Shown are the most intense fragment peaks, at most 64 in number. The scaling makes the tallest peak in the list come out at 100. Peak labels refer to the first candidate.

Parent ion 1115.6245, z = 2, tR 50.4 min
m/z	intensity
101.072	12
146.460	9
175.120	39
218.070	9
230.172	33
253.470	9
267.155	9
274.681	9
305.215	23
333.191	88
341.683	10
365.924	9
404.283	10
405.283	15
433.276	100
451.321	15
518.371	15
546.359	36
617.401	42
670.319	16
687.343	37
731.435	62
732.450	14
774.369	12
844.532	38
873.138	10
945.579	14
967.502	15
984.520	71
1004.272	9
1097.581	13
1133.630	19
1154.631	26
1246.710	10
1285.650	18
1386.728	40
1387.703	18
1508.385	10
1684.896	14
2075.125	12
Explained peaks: 175.120 y1 +R | 333.191 y3 +SA | 687.343 y7 | 774.369 y8 +S | 984.520 y10 +PL | 1097.581 y11 +L | 1154.631 y12 +G | 1285.650 y13 +M | 1386.728 y14 +T | 1684.896 y17 +ANI | 433.276 b1 +[TMTpro]-Q | 546.359 b2 +L | 617.401 b3 +A | 731.435 b4 +N | 844.532 b5 +I | 945.579 b6 +T | 1133.630 b8 +MG | 1246.710 b9 +L | 670.319 y7-NH3 | 967.502 y10-NH3 | 405.283 a1 | 518.371 a2 | 101.072 Q immonium | 305.215 intact tag
Potential peptides: {"[TMTpro]-QLANITMGLPLSPAADSAR": "90%"}
PTMs: a TMTpro tag on the N-terminus | Elemental formula: C90[13C]7H165N25[15N]2O30S | Monoisotopic mass: 2229.2112 Da | Error: +10.4 ppm | Intensity explained: 80% | Source protein: WD repeat-containing protein 7 (Wdr7, Q920I9) | Location: 1234-1252 | Neutral mass: 2229.234 Da | Order not shown by the fragments: P10-L11, P13-D16, S17-A18

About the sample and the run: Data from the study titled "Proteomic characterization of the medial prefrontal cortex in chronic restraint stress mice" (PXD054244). Organism of origin: Mus musculus. Experimental condition: material: medial prefrontal cortex. Digestion protease: trypsin. The data come from Orbitrap Fusion Lumos.